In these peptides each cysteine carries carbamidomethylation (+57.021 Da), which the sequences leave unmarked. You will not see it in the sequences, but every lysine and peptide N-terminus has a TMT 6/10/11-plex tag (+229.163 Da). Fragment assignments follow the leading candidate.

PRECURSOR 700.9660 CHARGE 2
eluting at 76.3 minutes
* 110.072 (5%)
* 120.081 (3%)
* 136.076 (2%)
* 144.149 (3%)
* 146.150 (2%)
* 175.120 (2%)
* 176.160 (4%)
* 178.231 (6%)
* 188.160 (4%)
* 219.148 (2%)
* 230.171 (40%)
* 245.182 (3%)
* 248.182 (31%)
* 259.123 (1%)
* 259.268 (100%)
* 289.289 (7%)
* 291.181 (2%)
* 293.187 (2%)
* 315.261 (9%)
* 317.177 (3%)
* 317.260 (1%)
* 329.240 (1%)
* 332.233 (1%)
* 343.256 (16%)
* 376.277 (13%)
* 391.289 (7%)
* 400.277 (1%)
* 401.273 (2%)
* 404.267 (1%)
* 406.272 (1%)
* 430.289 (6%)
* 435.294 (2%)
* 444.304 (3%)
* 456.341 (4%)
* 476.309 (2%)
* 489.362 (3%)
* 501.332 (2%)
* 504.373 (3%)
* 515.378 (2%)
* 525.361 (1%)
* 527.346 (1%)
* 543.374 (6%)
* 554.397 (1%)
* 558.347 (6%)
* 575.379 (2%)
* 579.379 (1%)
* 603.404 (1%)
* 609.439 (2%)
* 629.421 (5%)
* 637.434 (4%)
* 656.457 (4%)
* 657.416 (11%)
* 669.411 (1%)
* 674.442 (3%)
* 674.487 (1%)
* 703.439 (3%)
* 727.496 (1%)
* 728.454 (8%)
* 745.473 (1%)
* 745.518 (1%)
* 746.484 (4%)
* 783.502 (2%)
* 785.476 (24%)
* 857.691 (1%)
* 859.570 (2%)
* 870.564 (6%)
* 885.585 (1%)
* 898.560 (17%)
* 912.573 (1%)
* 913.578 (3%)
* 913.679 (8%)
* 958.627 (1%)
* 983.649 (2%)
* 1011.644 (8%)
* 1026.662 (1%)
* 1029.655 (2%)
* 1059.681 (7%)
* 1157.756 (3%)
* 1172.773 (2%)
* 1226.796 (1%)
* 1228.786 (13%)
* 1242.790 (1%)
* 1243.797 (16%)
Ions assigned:
- y(1) +K, 376.277
- y(2) +I, 489.362
- y(4) +GQ, 674.442
- b(1) +L, 343.256
- b(2) +S, 430.289
- b(3) +L, 543.374
- b(4) +L, 656.457
- b(5) +A, 727.496
- b(7) +GQ, 912.573
- y(4)-NH3, 657.416
- y(5)-NH3, 728.454
- b(3)-H2O, 525.361
- a(1), 315.261
- a(3), 515.378
- intact tag, 230.171
Peptide call: LSLLAGQIK
Posterior probability: 0.99
PTMs: only the fixed ones | Backbone bonds with an ion: 7 of 8 | Source protein: Uncharacterized membrane protein YobI (yobI, O34784) | Taxon: Bacillus subtilis | Precursor neutral mass: 1399.917 Da

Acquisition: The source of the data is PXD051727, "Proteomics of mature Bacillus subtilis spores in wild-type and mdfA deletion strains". Sample origin: Bacillus subtilis PY79. Sample details: strain: PY79; material: mature spores; extract: high pH reversed-phase peptide fraction; fraction: 8. Cleaved with trypsin. Spectrometer: Orbitrap Fusion.